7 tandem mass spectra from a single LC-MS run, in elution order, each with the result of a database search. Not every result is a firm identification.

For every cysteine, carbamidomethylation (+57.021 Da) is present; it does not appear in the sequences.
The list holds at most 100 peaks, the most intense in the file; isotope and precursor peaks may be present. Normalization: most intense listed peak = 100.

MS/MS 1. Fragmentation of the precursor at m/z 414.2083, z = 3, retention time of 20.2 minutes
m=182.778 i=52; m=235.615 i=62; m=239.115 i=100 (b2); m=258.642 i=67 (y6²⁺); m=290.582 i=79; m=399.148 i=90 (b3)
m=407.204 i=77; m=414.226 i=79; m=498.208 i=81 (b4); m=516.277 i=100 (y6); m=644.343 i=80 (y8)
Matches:
  THCVVAGPGAGSK - 0.90
Formula: C51H85N17O17S
Monoisotopic mass: 1239.6030 Da
Neutral mass: 1239.603 Da

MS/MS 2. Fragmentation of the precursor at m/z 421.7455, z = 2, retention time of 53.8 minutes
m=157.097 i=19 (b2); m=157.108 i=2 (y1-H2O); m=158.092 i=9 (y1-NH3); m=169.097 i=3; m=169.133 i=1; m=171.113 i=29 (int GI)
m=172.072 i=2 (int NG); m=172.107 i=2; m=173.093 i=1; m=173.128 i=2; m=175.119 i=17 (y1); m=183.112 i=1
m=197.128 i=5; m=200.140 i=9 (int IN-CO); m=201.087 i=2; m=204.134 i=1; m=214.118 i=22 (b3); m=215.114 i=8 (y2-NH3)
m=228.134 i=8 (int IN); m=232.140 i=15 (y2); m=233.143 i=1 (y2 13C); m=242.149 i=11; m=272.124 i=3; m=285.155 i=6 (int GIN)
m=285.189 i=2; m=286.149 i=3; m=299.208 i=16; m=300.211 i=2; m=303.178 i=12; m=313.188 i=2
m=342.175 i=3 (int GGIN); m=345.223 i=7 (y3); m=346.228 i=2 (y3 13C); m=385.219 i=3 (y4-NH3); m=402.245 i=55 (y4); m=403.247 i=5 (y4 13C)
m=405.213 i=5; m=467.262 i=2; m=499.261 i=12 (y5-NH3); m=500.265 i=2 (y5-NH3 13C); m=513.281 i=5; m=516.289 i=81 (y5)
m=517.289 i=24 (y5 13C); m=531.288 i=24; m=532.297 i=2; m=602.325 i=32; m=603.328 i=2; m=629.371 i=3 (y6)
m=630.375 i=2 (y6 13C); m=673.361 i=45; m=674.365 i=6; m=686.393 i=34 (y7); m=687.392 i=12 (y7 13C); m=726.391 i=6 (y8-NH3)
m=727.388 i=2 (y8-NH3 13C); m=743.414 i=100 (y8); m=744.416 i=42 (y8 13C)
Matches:
  VGGINGIGR - 0.99
Formula: C35H63N13O11
Monoisotopic mass: 841.4770 Da
Neutral mass: 841.476 Da

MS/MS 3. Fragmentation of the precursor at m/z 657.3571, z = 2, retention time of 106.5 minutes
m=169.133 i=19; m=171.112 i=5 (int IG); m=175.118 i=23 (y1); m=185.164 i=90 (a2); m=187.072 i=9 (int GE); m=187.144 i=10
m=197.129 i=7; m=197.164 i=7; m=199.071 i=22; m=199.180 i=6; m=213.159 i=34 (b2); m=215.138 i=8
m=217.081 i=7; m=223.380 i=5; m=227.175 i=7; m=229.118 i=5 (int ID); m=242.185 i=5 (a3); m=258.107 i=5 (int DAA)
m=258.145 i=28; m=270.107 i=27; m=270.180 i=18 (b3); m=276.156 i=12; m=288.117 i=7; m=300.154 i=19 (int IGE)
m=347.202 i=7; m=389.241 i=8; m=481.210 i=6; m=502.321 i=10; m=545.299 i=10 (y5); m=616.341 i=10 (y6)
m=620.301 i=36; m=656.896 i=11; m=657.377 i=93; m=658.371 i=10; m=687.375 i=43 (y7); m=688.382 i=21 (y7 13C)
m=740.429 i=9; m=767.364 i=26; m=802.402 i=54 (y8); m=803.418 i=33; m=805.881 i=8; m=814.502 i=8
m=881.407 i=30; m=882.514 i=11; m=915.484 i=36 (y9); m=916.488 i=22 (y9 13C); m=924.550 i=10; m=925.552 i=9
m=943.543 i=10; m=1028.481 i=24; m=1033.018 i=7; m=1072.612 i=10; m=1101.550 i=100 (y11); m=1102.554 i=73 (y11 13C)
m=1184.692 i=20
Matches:
  VIGEIDAAGLAER - 0.99
Formula: C56H96N16O20
Monoisotopic mass: 1312.6987 Da
Neutral mass: 1312.700 Da
Probable second peptide in the scan: KLQEQLALLEK, charge 2, m/z 656.89; its peaks: 276.156 y2, 502.321 y4, 740.429 b6, 814.502 y7, 924.550 b8, 943.543 y8, 1184.692 y10

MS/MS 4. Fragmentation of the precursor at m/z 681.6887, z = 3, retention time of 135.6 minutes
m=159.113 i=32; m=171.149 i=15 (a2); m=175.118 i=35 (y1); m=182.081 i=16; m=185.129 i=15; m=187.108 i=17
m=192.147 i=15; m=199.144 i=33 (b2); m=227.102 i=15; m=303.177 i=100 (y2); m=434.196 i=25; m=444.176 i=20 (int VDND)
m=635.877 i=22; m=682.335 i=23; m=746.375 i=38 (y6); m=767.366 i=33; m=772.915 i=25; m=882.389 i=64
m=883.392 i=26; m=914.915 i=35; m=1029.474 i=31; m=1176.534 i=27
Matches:
  VVAIVDNDVIMQSQLDQR - 0.60
Neutral mass: 2042.044 Da

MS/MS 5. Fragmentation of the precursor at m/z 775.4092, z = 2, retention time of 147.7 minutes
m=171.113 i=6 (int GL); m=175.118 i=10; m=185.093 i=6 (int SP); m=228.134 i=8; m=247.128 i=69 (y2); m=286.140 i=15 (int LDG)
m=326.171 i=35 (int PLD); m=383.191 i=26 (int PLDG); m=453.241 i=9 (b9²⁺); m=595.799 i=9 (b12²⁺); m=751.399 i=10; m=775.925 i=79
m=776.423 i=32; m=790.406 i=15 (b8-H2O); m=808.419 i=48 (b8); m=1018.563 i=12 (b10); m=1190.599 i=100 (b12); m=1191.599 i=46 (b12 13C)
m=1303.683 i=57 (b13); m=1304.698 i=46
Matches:
  KLYASASSPLDGLID - 0.90
Formula: C69H112N16O24
Monoisotopic mass: 1548.8035 Da
Neutral mass: 1548.804 Da

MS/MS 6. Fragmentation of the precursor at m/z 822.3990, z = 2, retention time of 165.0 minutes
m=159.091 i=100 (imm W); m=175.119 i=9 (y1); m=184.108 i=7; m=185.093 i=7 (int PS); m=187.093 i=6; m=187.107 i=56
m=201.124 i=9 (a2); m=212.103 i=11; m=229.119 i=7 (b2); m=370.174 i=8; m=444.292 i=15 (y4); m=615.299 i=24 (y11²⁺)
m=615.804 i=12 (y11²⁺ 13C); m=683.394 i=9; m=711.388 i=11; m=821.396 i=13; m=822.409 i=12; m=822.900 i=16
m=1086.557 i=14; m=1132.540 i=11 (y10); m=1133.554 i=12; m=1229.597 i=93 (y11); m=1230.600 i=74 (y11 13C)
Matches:
  DLWPSDEEIDAVVR - 0.90
Formula: C72H110N18O26
Monoisotopic mass: 1642.7839 Da
Neutral mass: 1642.783 Da

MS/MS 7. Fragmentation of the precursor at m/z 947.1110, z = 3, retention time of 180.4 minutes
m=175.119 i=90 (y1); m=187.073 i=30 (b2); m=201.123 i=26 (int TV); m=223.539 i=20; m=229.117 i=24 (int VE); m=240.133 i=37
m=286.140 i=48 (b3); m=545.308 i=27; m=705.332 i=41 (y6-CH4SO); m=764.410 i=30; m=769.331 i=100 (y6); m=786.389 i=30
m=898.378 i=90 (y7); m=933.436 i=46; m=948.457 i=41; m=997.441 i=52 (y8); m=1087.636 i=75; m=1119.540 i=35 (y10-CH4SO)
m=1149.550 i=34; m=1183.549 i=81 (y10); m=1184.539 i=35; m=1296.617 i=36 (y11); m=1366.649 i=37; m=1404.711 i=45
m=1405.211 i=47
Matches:
  EGVITVEEGSGLENELSVVEGM[+15.9949]QFDR - 0.90
Formula: C119H191N31O47S
Monoisotopic mass: 2838.3229 Da
Neutral mass: 2838.311 Da

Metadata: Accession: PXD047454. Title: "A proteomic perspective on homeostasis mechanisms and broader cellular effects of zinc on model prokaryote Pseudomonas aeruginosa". Sampled organism(s): Pseudomonas aeruginosa PAO1. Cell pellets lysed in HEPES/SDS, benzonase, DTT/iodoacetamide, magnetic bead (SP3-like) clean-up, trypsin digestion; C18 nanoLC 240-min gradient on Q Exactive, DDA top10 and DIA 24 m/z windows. Recorded for this sample: material: cells; medium: M9 minimal medium; time: 16 h (mid-log phase). Enzyme: trypsin. Recorded on Q Exactive.